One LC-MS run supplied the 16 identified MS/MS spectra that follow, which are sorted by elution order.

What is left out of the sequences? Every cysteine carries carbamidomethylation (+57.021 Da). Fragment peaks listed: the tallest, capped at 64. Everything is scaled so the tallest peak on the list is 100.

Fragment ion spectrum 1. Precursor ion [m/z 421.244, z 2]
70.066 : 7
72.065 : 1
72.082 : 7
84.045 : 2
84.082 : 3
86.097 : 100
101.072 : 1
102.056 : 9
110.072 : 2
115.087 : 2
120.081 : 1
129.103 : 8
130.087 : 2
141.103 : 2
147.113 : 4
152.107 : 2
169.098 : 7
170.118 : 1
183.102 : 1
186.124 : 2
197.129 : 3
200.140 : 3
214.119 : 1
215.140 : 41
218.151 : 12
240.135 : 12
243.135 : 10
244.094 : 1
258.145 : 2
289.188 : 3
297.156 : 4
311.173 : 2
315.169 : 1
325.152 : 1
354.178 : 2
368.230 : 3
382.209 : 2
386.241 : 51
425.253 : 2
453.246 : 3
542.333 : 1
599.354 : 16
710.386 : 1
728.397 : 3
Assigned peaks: immonium P (70.066) | immonium V (72.082) | immonium E-H2O (84.045) | immonium K-NH3 (84.082) | immonium L/I (86.097) | immonium E (102.056) | y1-H2O (129.103) | y1-NH3 (130.087) | int(PA-CO) (141.103) | y1 (147.113) | int(PA) (169.098) | int(VP) (197.129) | y2-H2O (200.140) | int(GGV) (214.119) | a2 (215.140) | y2 (218.151) | int(PAA) (240.135) | b2 (243.135) | int(EGG) (244.094) | y3 (289.188) | int(GGVP) (311.173) | y4-H2O (368.230) | y4 (386.241) | y6 (542.333) | y7 (599.354) | y8-H2O (710.386) | y8 (728.397)
Sequence: LEGGVPAAK
How sure: 0.99

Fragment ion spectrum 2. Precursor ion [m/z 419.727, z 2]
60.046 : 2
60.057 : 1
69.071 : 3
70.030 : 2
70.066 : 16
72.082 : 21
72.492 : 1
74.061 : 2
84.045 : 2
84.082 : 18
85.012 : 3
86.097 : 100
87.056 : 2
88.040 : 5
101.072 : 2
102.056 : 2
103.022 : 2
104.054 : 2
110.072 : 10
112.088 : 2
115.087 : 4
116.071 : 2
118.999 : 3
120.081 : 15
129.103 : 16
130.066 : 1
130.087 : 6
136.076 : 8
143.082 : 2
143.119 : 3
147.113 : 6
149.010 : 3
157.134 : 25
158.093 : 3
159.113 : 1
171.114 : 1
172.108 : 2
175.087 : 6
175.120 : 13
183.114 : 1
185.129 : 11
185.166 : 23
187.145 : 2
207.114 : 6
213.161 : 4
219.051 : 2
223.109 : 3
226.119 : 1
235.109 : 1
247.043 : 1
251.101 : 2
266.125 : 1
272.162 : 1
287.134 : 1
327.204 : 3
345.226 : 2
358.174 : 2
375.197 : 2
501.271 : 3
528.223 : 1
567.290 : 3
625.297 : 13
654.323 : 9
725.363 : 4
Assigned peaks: immonium S (60.046) | immonium T (74.061) | immonium L/I (86.097) | immonium R-NH3 (112.088) | immonium F (120.081) | a2 (157.134) | y1-NH3 (158.093) | y1 (175.120) | b2 (185.129) | int(SF-CO) (207.114) | int(SF) (235.109) | b3 (272.162) | y5 (567.290) | y6 (654.323) | y7 (725.363)
Sequence: IASFGSTR
How sure: 0.95

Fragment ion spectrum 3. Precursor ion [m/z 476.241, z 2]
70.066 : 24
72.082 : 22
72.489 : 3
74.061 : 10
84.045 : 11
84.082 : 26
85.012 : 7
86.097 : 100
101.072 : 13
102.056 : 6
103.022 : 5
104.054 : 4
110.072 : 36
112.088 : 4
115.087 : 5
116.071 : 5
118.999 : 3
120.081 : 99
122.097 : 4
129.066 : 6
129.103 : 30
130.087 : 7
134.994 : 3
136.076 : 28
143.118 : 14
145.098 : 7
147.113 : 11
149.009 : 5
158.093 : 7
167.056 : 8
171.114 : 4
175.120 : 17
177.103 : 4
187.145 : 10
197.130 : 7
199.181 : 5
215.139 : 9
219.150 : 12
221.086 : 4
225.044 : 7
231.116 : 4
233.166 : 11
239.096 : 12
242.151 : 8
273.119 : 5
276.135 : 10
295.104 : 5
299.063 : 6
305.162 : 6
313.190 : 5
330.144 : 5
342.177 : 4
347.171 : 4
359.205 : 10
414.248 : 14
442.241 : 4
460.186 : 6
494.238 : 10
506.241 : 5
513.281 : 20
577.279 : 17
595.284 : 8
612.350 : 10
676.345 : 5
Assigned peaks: immonium P (70.066) | immonium V (72.082) | a2 (101.072) | immonium M (104.054) | immonium R-NH3 (112.088) | immonium F (120.081) | b2 (129.066) | y1-NH3 (158.093) | y1 (175.120) | b3 (276.135) | y3-NH3 (342.177) | y3 (359.205) | y4-CH4SO (442.241) | y4 (506.241) | y5-CH4SO (513.281) | y5 (577.279) | y6-CH4SO (612.350) | y6 (676.345)
Sequence: GAFVAM[+15.9949]PSR
How sure: 0.99

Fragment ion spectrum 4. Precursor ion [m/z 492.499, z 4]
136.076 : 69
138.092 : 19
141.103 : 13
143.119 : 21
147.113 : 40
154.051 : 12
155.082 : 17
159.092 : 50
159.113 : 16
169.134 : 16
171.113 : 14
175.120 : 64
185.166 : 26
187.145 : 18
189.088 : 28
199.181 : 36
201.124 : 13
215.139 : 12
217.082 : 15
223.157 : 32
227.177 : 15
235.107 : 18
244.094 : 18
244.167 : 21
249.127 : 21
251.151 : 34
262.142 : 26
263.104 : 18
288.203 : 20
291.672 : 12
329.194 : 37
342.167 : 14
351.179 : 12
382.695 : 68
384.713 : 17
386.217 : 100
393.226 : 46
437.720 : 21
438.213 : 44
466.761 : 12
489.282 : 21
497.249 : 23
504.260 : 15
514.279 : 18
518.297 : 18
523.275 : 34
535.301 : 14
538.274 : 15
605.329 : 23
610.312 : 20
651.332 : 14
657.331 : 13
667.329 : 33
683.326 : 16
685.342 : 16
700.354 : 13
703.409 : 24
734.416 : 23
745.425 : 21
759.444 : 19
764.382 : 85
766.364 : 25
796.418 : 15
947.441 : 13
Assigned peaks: int(PG) (155.082) | immonium W (159.092) | y1 (175.120) | int(FD-CO) (235.107) | int(DQ) (244.094) | b4-NH3²⁺ (249.127) | y5²⁺ (262.142) | int(FD) (263.104) | y3 (329.194) | b5-NH3²⁺ (342.167) | y8²⁺ (382.695) | y4 (386.217) | y9-H2O²⁺ (437.720) | y9-NH3²⁺ (438.213) | b4-NH3 (497.249) | b4 (514.279) | y5 (523.275) | b8²⁺ (538.274) | y6 (610.312) | y7 (667.329) | b5-NH3 (683.326) | b5 (700.354) | y8 (764.382) | b6-NH3 (796.418)
Sequence: KNRDWLFDQPGSHGPGR
How sure: 0.99

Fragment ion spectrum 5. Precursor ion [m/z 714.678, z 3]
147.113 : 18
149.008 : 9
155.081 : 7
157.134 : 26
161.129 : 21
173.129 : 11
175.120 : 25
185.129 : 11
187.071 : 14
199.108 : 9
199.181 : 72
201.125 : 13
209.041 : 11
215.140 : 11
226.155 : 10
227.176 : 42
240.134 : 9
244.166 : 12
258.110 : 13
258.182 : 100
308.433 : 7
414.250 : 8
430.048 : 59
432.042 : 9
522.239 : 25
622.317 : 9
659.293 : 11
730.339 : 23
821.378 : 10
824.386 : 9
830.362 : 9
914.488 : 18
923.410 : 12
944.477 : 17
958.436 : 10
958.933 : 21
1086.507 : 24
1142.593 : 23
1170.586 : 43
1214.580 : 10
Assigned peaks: y1 (147.113) | a2 (199.181) | b2 (227.176) | int(ADA) (258.110) | y5 (522.239) | y6 (659.293) | y7 (730.339) | y16-NH3²⁺ (821.378) | y19²⁺ (958.436) | y19²⁺ isotope (958.933) | y11 (1086.507) | y12 (1214.580)
Sequence: LLADAAEDEKADAVAHGCTGK
How sure: 0.90

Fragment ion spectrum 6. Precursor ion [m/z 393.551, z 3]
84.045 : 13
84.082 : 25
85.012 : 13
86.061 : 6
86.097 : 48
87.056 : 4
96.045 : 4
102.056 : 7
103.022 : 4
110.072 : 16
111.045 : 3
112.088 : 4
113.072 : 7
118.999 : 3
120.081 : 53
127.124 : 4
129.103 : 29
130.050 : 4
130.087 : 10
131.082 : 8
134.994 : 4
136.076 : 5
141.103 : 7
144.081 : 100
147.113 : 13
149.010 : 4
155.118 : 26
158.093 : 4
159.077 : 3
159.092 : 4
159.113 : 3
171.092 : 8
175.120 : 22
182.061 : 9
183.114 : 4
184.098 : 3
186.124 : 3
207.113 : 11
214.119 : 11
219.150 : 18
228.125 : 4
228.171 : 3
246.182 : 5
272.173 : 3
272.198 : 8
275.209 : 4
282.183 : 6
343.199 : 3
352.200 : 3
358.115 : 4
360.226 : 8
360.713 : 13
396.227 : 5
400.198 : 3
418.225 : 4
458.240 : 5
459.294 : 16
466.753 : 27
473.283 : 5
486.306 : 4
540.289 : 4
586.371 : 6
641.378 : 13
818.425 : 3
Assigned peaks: immonium E-H2O (84.045) | immonium L/I (86.097) | immonium E (102.056) | immonium R-NH3 (112.088) | immonium F (120.081) | y1-NH3 (158.093) | y1 (175.120) | a2 (219.150) | y5-NH3²⁺ (352.200) | y5²⁺ (360.713) | y6²⁺ (418.225) | y7-NH3²⁺ (458.240) | y7²⁺ (466.753) | y8²⁺ (540.289) | y6-NH3 (818.425)
Sequence: VFPDREFLR
How sure: 0.99

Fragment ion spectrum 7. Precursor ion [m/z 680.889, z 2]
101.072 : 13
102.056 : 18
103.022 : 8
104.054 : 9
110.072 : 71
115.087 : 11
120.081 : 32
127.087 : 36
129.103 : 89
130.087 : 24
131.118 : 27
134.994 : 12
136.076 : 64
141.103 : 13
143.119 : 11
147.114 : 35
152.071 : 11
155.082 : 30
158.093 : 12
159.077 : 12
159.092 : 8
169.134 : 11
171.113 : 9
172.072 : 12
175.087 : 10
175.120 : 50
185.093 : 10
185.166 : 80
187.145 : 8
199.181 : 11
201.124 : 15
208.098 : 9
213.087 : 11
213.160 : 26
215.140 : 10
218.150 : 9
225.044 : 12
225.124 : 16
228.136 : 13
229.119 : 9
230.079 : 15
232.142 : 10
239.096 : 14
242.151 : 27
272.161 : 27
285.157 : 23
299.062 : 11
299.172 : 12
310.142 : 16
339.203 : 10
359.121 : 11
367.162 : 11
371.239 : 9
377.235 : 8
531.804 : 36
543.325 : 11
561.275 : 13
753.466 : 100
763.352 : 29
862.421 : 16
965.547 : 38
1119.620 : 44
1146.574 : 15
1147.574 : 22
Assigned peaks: immonium Q (101.072) | y1-NH3 (158.093) | y1 (175.120) | b2-NH3 (225.124) | b2 (242.151) | b3 (299.172) | int(PPD) (310.142) | int(GPPD) (367.162) | y3 (371.239) | y7²⁺ (377.235) | y10²⁺ (531.804) | y5 (543.325) | y7 (753.466) | y9 (965.547) | y11 (1119.620)
Sequence: IQGPPDPITAPVR
How sure: 0.99

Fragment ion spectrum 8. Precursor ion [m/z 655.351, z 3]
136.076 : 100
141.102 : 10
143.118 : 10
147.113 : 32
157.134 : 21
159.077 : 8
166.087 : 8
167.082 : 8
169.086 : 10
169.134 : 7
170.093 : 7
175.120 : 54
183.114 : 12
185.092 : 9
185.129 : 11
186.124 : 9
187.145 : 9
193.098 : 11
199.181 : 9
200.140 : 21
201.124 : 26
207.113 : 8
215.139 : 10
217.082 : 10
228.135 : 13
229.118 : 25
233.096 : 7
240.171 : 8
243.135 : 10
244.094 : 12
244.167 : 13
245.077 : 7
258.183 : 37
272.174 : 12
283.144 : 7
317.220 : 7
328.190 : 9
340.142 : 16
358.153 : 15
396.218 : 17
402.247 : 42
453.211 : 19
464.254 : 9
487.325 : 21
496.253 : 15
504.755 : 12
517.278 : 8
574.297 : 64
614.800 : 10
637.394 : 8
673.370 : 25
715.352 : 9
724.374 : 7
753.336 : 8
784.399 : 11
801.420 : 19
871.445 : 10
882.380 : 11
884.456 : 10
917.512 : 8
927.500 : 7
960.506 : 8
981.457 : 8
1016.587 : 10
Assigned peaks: immonium Y (136.076) | b3-H2O²⁺ (169.134) | y1 (175.120) | int(GVA) (228.135) | y4 (402.247) | y5 (517.278) | y6 (574.297) | y7 (673.370) | b13²⁺ (724.374) | y8-NH3 (784.399) | y8 (801.420) | y9-CH4SO (884.456) | b8 (917.512) | b9 (1016.587)
Sequence: LKLENVGYVM[+15.9949]QVGDGVAR
How sure: 0.90

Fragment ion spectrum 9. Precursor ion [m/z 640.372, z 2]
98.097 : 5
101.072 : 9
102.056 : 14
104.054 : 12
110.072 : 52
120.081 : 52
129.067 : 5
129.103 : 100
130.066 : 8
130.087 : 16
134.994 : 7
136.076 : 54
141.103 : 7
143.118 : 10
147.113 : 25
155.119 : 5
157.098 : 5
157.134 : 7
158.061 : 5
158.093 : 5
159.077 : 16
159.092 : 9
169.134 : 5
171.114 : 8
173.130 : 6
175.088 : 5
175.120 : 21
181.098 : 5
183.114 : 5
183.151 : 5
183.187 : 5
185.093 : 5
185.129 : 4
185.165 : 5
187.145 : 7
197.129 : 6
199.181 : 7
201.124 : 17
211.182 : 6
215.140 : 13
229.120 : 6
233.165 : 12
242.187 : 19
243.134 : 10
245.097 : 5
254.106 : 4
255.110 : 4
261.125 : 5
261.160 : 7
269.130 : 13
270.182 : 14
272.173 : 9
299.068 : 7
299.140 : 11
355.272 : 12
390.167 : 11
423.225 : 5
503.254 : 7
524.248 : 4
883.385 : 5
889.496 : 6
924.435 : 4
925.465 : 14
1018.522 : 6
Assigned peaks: immonium E (102.056) | immonium F (120.081) | y1-H2O (129.103) | y1-NH3 (130.087) | immonium Y (136.076) | y1 (147.113) | b2 (242.187) | b3 (355.272) | int(PYE) (390.167) | y3 (423.225) | int(IPYE) (503.254) | y7 (925.465)
Sequence: LKIPYEIFEK
How sure: 0.90

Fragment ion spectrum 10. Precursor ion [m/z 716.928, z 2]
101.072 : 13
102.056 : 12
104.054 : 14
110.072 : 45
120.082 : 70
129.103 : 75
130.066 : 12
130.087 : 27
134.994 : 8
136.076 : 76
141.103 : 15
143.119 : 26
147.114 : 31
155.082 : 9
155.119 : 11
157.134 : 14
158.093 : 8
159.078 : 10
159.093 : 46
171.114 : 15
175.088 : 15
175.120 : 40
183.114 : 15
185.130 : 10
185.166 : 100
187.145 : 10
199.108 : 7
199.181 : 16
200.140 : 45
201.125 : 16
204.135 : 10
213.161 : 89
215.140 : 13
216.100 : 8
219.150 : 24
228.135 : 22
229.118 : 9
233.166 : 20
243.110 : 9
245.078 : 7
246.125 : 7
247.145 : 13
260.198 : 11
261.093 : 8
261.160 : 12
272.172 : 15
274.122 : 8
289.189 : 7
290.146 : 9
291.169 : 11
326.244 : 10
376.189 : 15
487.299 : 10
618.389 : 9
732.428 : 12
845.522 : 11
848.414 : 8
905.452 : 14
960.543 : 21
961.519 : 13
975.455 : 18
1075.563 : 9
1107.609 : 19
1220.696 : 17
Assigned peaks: immonium E (102.056) | immonium F (120.082) | y1-H2O (129.103) | y1-NH3 (130.087) | y1 (147.114) | a2 (185.166) | b2 (213.161) | y2 (260.198) | b3 (326.244) | int(LFD) (376.189) | y5 (618.389) | y6 (732.428) | y8 (960.543) | y9 (1107.609) | y10 (1220.696)
Sequence: IVLFDLNTKELK
How sure: 0.99

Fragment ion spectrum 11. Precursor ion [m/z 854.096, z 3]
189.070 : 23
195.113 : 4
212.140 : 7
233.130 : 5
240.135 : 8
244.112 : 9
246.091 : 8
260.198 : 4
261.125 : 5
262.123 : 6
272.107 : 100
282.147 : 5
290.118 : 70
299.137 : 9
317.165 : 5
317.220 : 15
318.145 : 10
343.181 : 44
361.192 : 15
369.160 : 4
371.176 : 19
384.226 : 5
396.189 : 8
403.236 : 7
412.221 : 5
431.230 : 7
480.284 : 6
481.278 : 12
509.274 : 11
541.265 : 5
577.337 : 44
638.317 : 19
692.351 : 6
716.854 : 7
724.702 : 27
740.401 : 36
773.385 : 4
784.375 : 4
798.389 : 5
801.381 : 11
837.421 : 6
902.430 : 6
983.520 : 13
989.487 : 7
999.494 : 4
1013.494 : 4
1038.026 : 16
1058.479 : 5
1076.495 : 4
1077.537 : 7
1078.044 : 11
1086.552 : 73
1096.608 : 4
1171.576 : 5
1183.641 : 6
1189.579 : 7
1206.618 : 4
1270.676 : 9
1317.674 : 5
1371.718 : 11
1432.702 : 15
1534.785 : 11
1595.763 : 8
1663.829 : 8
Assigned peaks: b2 (189.070) | int(PP) (195.113) | int(YP-CO) (233.130) | y2 (260.198) | int(YP) (261.125) | a3 (262.123) | b3-H2O (272.107) | int(PPS) (282.147) | b3 (290.118) | int(PSN) (299.137) | y3 (317.220) | int(PYG) (318.145) | b4-H2O (371.176) | int(PPSN) (396.189) | int(PSNL) (412.221) | int(PYGI) (431.230) | y4 (480.284) | int(PPSNL) (509.274) | int(PSNLE) (541.265) | y5 (577.337) | int(PPSNLE) (638.317) | y6 (740.401) | b8 (784.375) | y7-H2O (837.421) | b17-NH3²⁺ (902.430) | y8 (983.520) | y18²⁺ (1038.026) | y19-H2O²⁺ (1077.537) | y19-NH3²⁺ (1078.044) | y19²⁺ (1086.552) | y9 (1096.608) | y10 (1183.641) | y22-NH3²⁺ (1206.618) | y11 (1270.676) | y12 (1371.718) | y13 (1534.785) | y14 (1663.829)
Sequence: MGTVPPSNLEYTSSLKDYPYGIK
How sure: 0.99

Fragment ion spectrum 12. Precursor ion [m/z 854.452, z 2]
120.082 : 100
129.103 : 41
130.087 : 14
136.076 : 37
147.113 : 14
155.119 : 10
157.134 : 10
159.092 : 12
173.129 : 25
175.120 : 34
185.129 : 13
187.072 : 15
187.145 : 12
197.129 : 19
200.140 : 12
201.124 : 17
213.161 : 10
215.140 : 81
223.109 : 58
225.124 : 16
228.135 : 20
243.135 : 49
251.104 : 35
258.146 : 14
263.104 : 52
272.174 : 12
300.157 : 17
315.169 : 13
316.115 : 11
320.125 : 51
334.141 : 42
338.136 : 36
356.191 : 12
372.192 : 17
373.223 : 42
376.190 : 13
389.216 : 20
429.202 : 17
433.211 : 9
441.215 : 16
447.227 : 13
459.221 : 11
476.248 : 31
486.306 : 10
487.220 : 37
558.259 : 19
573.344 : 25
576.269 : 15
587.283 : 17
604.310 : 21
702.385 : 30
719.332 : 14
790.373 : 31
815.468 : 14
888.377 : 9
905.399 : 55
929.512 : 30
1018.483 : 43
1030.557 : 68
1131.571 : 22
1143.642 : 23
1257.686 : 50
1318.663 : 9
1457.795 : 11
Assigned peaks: immonium Y (136.076) | y1 (175.120) | a2 (223.109) | b2 (251.104) | int(SIN) (315.169) | b3-H2O (320.125) | b3 (338.136) | y3-NH3 (356.191) | y3 (373.223) | b4-H2O (433.211) | y4 (486.306) | y5 (573.344) | y6 (702.385) | y7 (815.468) | y8 (929.512) | y9 (1030.557) | y10 (1143.642) | y11 (1257.686) | b12-NH3 (1318.663) | y13 (1457.795)
Sequence: SYSINLTNIESLPTR
How sure: 0.99
Looks chimeric with: ELFDALIDADQSNQK, charge 2, m/z 853.92; its peaks: y1 (147.113) | b2 (243.135) | y3 (389.216) | y4 (476.248) | b5 (576.269) | y5 (604.310) | y6 (719.332) | y7 (790.373) | y8 (905.399) | y9 (1018.483) | y10 (1131.571)

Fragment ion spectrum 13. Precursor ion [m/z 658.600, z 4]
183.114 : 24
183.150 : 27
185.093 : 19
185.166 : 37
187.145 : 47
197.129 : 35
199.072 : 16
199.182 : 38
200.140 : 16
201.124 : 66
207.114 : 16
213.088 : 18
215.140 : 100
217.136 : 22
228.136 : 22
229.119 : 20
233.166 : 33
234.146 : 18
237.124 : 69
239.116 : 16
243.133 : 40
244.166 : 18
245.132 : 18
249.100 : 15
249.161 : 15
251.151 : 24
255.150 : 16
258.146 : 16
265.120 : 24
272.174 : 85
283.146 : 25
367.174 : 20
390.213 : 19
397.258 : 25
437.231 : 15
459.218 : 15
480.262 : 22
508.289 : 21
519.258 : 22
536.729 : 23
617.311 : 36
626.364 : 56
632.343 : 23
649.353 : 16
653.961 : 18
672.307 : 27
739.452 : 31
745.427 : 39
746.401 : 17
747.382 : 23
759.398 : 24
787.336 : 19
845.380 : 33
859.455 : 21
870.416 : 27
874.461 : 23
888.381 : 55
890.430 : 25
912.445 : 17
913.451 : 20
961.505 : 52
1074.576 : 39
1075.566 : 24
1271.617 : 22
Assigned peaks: y3 (397.258) | b5 (459.218) | y4-NH3 (508.289) | y5 (626.364) | b12²⁺ (649.353) | y6 (739.452) | b14²⁺ (759.398) | b16²⁺ (890.430)
Sequence: SGDKAAIKEHLFGYM[+15.9949]DLLTQHIK
How sure: 0.90

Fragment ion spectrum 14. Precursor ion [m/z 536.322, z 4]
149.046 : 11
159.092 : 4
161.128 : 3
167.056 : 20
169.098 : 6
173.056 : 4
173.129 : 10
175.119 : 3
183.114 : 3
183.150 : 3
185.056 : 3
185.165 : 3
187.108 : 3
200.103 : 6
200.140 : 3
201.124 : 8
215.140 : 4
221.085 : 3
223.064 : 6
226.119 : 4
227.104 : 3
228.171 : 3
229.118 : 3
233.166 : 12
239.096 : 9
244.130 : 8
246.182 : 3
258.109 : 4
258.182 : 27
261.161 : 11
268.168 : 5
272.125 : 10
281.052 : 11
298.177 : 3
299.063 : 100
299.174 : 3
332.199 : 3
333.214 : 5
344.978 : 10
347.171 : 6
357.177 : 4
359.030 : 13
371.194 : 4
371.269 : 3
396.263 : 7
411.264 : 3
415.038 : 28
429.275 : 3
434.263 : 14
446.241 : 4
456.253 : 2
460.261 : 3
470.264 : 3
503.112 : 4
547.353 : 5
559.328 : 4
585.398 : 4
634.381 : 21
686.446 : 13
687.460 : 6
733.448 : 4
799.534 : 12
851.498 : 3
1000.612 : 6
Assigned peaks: y2-H2O (228.171) | a2 (233.166) | y2 (246.182) | b2 (261.161) | b3 (332.199) | y3 (333.214) | y4 (434.263) | b4 (460.261) | y5 (547.353) | b5 (559.328) | y6 (634.381) | y7 (733.448) | y10 (1000.612)
Sequence: IFAQVVEQVKPAVVSITSVK
How sure: 0.99

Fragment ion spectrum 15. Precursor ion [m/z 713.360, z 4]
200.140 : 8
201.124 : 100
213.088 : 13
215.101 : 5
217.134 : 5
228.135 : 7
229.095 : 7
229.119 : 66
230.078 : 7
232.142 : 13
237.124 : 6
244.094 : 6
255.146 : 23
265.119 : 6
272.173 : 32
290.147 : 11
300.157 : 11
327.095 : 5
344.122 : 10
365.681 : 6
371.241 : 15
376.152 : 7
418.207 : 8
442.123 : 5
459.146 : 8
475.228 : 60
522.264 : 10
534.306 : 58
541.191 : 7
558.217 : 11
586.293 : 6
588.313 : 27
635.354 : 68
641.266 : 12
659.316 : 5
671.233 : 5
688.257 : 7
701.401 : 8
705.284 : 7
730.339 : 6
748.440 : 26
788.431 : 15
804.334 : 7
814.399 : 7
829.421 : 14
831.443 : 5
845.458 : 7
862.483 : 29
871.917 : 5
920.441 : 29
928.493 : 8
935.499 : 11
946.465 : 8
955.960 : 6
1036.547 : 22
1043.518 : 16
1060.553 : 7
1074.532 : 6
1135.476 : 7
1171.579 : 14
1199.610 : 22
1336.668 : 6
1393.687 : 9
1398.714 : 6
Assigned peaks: b2 (215.101) | y2-NH3 (255.146) | y2 (272.173) | int(DNN) (344.122) | y3 (371.241) | int(DNND) (459.146) | y4 (534.306) | b5-NH3 (541.191) | b5 (558.217) | y5 (635.354) | int(PPPTEH) (659.316) | b6-NH3 (688.257) | b6 (705.284) | y6 (748.440) | y7-NH3 (845.458) | y7 (862.483)
Sequence: VDNNDFPPPTEHAVVDQLNLTYVPR
How sure: 0.90
Looks chimeric with: DLAPDYAGHYTFSLIGGEGR, charge 3, m/z 713.68; its peaks: b2 (229.119) | y2 (232.142) | b3 (300.157) | y4 (418.207) | y5 (475.228) | y6 (588.313) | y7 (701.401) | y8 (788.431) | y9 (935.499) | y10 (1036.547) | y11 (1199.610) | y12 (1336.668) | y13 (1393.687)

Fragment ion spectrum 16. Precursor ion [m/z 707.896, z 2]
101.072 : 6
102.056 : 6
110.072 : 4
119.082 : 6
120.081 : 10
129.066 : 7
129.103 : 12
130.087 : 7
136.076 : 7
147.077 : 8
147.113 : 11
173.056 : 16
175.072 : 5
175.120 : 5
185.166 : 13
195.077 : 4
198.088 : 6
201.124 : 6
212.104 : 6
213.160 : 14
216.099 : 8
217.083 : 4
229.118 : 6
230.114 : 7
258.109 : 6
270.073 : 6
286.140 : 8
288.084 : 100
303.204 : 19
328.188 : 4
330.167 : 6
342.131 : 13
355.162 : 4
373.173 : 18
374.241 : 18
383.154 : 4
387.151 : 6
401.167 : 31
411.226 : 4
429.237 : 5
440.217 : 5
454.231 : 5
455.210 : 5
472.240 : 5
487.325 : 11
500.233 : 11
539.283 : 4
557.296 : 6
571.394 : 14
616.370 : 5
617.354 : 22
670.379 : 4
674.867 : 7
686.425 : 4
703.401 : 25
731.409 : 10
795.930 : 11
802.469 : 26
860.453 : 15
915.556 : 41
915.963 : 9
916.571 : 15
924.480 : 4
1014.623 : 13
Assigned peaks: int(AG-CO) (101.072) | immonium E (102.056) | int(AG) (129.066) | y1-H2O (129.103) | y1-NH3 (130.087) | y1 (147.113) | b2 (173.056) | int(LV-CO) (185.166) | int(DL-CO) (201.124) | int(LV) (213.160) | int(SE) (217.083) | int(DL) (229.118) | b3-H2O (270.073) | int(GDL) (286.140) | b3 (288.084) | y3 (303.204) | int(DLV) (328.188) | int(SEL) (330.167) | a4 (373.173) | y4 (374.241) | b4-H2O (383.154) | b4 (401.167) | int(LVSE) (429.237) | a5 (472.240) | y5 (487.325) | b5 (500.233) | y6 (616.370) | y7 (703.401) | y8 (802.469) | y9 (915.556) | y10 (1014.623)
Sequence: DGDLVLVSELAGVK
How sure: 0.99

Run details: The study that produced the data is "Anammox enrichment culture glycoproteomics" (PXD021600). Species listed for the study: Candidatus Kuenenia stuttgartensis and Candidatus Brocadia sapporoensis. Bead-beating lysis, TCA precipitation, reduction/alkylation, trypsin digestion, HLB desalting, optional ZIC glycopeptide enrichment or in-gel digestion; nanoLC C18 on Q Exactive Plus, DDA top10 (MS2 17K or 140K resolution). Conditions of this sample: material: enrichment culture biomass. Peptides were generated by digestion with trypsin. How were the ions fragmented? By HCD.